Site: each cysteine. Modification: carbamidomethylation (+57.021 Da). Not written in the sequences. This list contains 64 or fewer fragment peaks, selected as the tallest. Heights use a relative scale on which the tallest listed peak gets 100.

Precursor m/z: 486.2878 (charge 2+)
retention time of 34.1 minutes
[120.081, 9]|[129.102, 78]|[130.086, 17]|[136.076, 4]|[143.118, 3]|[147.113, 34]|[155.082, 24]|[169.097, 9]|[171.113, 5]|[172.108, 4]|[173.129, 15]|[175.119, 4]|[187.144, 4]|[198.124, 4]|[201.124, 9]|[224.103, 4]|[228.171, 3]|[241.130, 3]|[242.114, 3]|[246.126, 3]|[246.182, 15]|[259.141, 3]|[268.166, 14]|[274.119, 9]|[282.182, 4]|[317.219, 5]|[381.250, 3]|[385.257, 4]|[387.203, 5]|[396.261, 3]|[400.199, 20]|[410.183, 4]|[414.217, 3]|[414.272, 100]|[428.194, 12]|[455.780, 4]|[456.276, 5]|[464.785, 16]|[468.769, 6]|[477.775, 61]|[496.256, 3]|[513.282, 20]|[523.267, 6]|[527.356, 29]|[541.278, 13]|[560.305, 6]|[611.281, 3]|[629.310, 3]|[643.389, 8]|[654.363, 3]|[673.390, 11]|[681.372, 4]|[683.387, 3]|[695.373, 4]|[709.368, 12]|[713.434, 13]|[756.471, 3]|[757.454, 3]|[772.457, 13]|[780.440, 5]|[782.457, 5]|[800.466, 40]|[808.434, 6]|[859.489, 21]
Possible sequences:
1. [+43.0058]-KSWIPAVK - very likely
Modified residues: carbamylation on the N-terminus
Molecular formula: C46H74N12O11
Calculated mass: 970.5600 Da
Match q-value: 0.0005
Observed mass: 970.561 Da
Residues whose order the peaks leave open: none
Peak assignments:
y(1)-H2O	129.10
y(1)-NH3	130.09
int. AV-CO	143.12
y(1)	147.11
int. PA	169.10
int. AV	171.11
b(1)	172.11
y(2)-H2O	228.17
b(2)-H2O	241.13
b(2)-NH3	242.11
int. SW-CO	246.13
y(2)	246.18
b(2)	259.14
int. PAV	268.17
int. SW	274.12
int. IPA	282.18
y(3)	317.22
int. IPAV	381.25
int. SWI	387.20
y(4)-H2O	396.26
y(4)	414.27
b(3)-NH3	428.19
prec-NH3++	477.78
y(5)	527.36
b(4)-NH3	541.28
b(6)-NH3	709.37
y(6)	713.43
y(7)-H2O	782.46
y(7)	800.47
b(7)-NH3	808.43

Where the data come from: Biological source: Arabidopsis thaliana. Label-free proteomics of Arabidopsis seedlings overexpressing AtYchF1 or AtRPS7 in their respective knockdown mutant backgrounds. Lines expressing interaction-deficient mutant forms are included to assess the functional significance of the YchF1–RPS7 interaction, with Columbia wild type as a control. The sample: material: whole seedlings; time: 11 days old. The sample was digested using trypsin. Instrument used: Orbitrap Fusion Lumos. Fragmentation used: HCD.